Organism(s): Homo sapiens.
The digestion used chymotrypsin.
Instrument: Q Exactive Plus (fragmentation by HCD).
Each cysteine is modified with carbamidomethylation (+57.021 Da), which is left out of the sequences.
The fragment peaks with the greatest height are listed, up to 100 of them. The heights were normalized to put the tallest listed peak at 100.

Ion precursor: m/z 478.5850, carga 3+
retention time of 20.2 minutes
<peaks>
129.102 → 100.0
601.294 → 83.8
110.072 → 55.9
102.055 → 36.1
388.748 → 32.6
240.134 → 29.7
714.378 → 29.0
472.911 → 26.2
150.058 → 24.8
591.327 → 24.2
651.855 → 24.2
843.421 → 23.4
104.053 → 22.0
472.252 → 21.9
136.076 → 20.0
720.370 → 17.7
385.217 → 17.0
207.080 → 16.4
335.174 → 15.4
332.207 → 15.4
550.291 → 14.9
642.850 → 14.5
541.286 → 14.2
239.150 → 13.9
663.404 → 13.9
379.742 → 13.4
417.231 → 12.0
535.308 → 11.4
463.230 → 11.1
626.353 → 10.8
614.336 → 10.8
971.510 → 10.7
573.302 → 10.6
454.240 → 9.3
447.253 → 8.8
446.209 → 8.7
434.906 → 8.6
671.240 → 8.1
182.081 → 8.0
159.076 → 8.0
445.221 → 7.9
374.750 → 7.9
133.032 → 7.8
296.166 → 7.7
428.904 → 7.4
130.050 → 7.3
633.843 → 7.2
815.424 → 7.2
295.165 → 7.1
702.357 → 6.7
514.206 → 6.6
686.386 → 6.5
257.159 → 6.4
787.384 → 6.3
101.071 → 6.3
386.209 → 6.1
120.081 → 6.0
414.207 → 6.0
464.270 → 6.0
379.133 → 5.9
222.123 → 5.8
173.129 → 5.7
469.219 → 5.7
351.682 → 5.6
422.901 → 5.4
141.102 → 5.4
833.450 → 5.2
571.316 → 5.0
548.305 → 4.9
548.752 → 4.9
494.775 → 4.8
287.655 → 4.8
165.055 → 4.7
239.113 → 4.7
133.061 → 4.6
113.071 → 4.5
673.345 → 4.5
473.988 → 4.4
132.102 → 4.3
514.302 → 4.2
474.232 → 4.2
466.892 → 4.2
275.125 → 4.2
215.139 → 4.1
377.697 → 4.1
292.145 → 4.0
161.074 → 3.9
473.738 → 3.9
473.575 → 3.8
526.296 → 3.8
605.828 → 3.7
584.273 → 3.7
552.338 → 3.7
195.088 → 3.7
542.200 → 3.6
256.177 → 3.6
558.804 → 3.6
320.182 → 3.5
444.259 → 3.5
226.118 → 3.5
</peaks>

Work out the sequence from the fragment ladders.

With m/z 478.5850 and charge 3+, the precursor has a neutral mass of 1432.733 Da.

y series, C-terminal end first, starting from the mass of water plus a proton (19.018):
y1 150.058: +131.040 = M
y2 207.080: +57.022 = G
y3 335.174: +128.094 = K
y4 463.230: +128.056 = Q
y5 591.327: +128.097 = K
y6 720.370: +129.043 = E
y7 833.450: +113.080 = L/I
Gap between the last y ion and the whole peptide (MH+): 600.29 = an unresolved gap

The b series is read from the N-terminus and starts from a proton (1.007):
b2 256.177: +255.170 = a gap that may be R + V (this step gives no order)
b3 385.217: +129.040 = E
b4 472.252: +87.035 = S
b5 601.294: +129.042 = E
b6 714.378: +113.084 = L/I
b7 843.421: +129.043 = E
b8 971.510: +128.089 = K

These steps get as far as [255.170]ESELEKQKGM, leaving the gaps open. Read L as L or I.

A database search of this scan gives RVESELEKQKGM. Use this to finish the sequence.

The gap of 255.170 is RV, calculated 255.170.
Calculated mass 1432.734 Da; observed 1432.733 Da.

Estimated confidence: 99%
Peak annotations:
101.071	immonium Q
102.055	immonium E
104.053	immonium M
150.058	y1+
207.080	y2+
239.150	b2-NH3+
256.177	b2+
257.159	KQ internal
287.655	y5-NH3++
292.145	b5-H2O++
296.166	y5++
335.174	y3+
351.682	y6-H2O++
385.217	b3+
417.231	y7++
444.259	a4+
445.221	y4-H2O+
446.209	y4-NH3+
454.240	b4-H2O+
463.230	y4+
472.252	b4+
472.911	precursor-NH3+++
541.286	b9-H2O++
550.291	b9++
573.302	a5+
584.273	b5-NH3+
591.327	y5+
601.294	b5+
605.828	b10-NH3++
614.336	b10++
633.843	b11-H2O++
642.850	b11++
686.386	a6+
702.357	y6-H2O+
714.378	b6+
720.370	y6+
815.424	a7+
833.450	y7+
843.421	b7+
971.510	b8+